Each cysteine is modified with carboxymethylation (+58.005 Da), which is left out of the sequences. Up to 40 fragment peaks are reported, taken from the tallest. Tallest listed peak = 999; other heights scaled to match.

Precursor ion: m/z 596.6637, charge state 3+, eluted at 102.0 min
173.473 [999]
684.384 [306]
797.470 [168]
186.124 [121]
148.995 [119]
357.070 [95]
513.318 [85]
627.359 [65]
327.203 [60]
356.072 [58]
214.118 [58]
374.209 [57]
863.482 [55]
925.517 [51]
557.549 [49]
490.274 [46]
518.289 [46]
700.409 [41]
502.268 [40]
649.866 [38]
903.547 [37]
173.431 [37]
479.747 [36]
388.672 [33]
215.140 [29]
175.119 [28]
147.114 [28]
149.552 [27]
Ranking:
1. NVLYPLYQLGNPQLR - 99%
PTMs: none
Error: -2.1 ppm
Explained intensity: 43%
Order not shown by the fragments: N1-V2, P5-L6, P12-L14
Annotated peaks:
175.119  y1
513.318  y4
627.359  y5
684.384  y6
797.470  y7
925.517  y8
649.866  y11++
214.118  b2
327.203  b3
490.274  b4
700.409  b6
863.482  b7
186.124  a2
374.209  LYP internal
502.268  PLYQ internal

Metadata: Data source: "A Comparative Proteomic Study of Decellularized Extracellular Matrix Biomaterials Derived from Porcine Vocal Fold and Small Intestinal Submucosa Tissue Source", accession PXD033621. The biological source of the sample is Sus scrofa. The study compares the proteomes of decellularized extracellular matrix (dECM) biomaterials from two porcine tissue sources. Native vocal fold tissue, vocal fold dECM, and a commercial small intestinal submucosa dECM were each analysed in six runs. Experimental condition: material: vocal fold; treatment: decellularized. Proteolysis: trypsin. Measured on Orbitrap Fusion.